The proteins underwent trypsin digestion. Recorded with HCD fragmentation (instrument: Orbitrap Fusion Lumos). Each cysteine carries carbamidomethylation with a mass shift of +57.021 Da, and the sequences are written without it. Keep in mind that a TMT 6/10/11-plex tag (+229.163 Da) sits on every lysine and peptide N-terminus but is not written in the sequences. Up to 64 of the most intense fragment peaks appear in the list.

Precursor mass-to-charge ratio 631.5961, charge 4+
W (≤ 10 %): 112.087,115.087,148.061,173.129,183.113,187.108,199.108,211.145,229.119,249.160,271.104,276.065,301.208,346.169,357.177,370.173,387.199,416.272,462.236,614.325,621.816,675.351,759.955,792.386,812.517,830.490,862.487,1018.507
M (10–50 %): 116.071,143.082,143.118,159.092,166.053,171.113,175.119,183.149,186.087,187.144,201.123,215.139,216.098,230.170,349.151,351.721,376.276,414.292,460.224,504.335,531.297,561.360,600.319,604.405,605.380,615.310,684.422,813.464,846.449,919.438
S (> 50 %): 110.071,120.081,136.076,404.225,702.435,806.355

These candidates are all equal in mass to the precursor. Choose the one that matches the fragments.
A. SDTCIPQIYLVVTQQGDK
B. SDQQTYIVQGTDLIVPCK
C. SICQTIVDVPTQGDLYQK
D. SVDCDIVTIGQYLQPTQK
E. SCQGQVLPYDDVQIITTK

The answer is D. b and y ions matched to peaks: 1 for A, 1 for B, 2 for C, 11 for D and 1 for E.

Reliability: very strong, 99%
Marked peaks:
136.076 → immonium Y
230.170 → cleaved tag
349.151 → internal GQY
351.721 → y4^2
376.276 → y1
416.272 → b2
462.236 → internal IGQY
504.335 → y2
531.297 → b3
605.380 → y3
684.422 → y4-H2O
702.435 → y4
806.355 → b5
813.464 → y5-NH3
830.490 → y5
919.438 → b6
1018.507 → b7